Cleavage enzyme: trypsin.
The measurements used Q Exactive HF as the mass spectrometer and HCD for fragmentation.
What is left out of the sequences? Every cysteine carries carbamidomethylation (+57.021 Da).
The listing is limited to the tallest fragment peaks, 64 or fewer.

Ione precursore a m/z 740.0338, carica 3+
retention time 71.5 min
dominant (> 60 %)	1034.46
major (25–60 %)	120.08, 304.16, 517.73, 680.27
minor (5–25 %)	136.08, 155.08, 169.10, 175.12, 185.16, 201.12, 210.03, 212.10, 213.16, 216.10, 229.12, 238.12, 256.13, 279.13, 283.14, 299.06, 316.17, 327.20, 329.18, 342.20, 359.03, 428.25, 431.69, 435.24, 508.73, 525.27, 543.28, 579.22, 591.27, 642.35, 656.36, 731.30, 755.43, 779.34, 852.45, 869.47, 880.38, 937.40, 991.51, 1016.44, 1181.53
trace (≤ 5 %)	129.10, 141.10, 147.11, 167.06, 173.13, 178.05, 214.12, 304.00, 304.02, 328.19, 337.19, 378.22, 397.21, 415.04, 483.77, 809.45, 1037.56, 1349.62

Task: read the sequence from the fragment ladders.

Neutral precursor mass: 2217.080 Da, from m/z 740.0338 at charge 3+.

y ions read from the C-terminal end; the starting point is water plus a proton (19.018):
y1 175.12: +156.10 = R
y2 304.16: +129.04 = E
y4 579.22: +275.06 = a gap, perhaps C(+57.02) + D
y5 680.27: +101.05 = T
y6 779.34: +99.07 = V
y7 880.38: +101.04 = T
y8 937.40: +57.02 = G
y9 1034.46: +97.06 = P
y10 1181.53: +147.07 = F
y12 1349.62: +168.09 = a gap, perhaps A + P
Gap between the last y ion and the whole peptide (MH+): 868.47 = a gap, not read here

b ladder from the N-terminus, baseline proton = 1.007:
b2 229.12: +228.11 = a gap, perhaps D + L/I, or E + V, or M + P
b3 328.19: +99.07 = V
b5 543.28: +215.09 = a gap, perhaps N + T, or Q + S
b6 656.36: +113.08 = L/I
b7 755.43: +99.07 = V
b8 869.47: +114.04 = N
b10 1037.56: +168.09 = a gap, perhaps A + P

Sequence with mass gaps: {228.11}V{215.09}LVN{168.09}FPGTVT{275.06}ER. Leu and Ile weigh the same, so both are written L.

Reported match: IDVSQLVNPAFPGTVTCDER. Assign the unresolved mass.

The gap of 228.11 is ID, calculated 228.111.
The gap of 215.09 is SQ, calculated 215.091.
The gap of 168.09 is PA, calculated 168.090.
The gap of 275.06 is C(cam)D, calculated 275.058.
Its calculated mass is 2217.074 Da, and the precursor gives 2217.080.

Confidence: 99%
Fragment matches:
| m/z | ion |
|---|---|
| 120.08 | Imm-F |
| 141.10 | internal-PA-CO |
| 155.08 | internal-PG |
| 169.10 | internal-PA |
| 175.12 | y1 |
| 185.16 | internal-LV-CO |
| 201.12 | a2 |
| 212.10 | internal-NP |
| 213.16 | internal-LV |
| 214.12 | internal-VN |
| 216.10 | internal-SQ |
| 229.12 | b2 |
| 238.12 | internal-PGT-H2O |
| 256.13 | internal-PGT |
| 283.14 | internal-NPA |
| 304.16 | y2 |
| 316.17 | internal-PAF |
| 327.20 | internal-LVN |
| 328.19 | b3 |
| 329.18 | internal-SQL |
| 397.21 | b4-H2O |
| 428.25 | internal-VSQL |
| 431.69 | y7-H2O++ |
| 508.73 | y9-H2O++ |
| 517.73 | y9++ |
| 525.27 | b5-H2O |
| 543.28 | b5 |
| 579.22 | y4 |
| 591.27 | y10++ |
| 656.36 | b6 |
| 680.27 | y5 |
| 755.43 | b7 |
| 779.34 | y6 |
| 852.45 | b8-NH3 |
| 869.47 | b8 |
| 880.38 | y7 |
| 937.40 | y8 |
| 1016.44 | y9-H2O |
| 1034.46 | y9 |
| 1037.56 | b10 |
| 1181.53 | y10 |
| 1349.62 | y12 |